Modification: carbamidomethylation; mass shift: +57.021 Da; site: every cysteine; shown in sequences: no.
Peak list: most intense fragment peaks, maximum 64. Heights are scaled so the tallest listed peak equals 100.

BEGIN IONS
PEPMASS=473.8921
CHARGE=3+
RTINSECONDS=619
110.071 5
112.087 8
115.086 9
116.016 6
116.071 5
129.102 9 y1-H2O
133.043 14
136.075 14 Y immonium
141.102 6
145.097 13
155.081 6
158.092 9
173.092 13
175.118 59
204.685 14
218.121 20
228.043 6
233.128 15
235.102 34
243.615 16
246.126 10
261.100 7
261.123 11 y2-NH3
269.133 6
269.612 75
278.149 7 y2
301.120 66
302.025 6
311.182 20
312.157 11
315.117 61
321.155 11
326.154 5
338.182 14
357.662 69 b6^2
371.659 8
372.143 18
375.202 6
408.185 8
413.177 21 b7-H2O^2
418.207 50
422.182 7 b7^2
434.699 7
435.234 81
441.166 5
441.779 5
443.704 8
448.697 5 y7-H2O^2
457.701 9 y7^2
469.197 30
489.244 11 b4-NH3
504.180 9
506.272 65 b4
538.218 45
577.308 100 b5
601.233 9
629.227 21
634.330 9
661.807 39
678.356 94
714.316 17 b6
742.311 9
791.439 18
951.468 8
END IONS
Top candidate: VDYKADEWLMK and a sodium ion in place of a proton (+21.982 Da), position not fixed by the fragments (more likely than not, 75%)
Observed mass: 1418.654 Da

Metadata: The sample under study is from Mus musculus. Recorded for this sample: treatment: anti-MCCA antibody pull-down. Protein cleavage by trypsin. MS/MS on Q Exactive, fragmentation by HCD.